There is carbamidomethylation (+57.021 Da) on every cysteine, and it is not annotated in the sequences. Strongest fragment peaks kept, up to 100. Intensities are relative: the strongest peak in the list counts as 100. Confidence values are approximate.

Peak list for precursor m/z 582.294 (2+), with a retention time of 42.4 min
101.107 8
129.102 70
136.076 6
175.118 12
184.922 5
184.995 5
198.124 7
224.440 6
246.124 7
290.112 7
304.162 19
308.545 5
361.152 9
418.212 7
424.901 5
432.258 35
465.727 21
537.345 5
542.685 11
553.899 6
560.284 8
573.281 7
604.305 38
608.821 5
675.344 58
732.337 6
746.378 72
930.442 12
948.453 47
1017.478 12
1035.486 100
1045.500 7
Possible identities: {"KSW[+15.9949]AAGDAVSR": 0.90}
Modifications: oxidation on W3; Elemental formula: C49H78N16O17; Explained intensity: 73%; Protein: Probable 2-methylcitrate dehydratase (PDH1, Q12428); Taxon: Saccharomyces cerevisiae; Measured neutral mass: 1162.573 Da
Assigned peaks:
175.12  y1 +R
432.26  y4 +AVS
604.31  y6 +GD
675.34  y7 +A
746.38  y8 +A
948.45  y9 +W[+15.9949]
1035.49  y10 +S
418.21  b3 +KSW[+15.9949]
560.28  b5 +AA
732.34  b7 +GD
930.44  y9-H2O
465.73  y9-H2O²⁺
1017.48  y10-H2O
198.12  b2-H2O
101.11  a1
290.11  internal-SW[+15.9949]
361.15  internal-SW[+15.9949]A

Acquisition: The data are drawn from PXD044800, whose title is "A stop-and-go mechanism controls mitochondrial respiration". Organism(s): Saccharomyces cerevisiae. Sample conditions: material: mitochondria. enzyme=trypsin. The mass spectrometer was Orbitrap Exploris 480.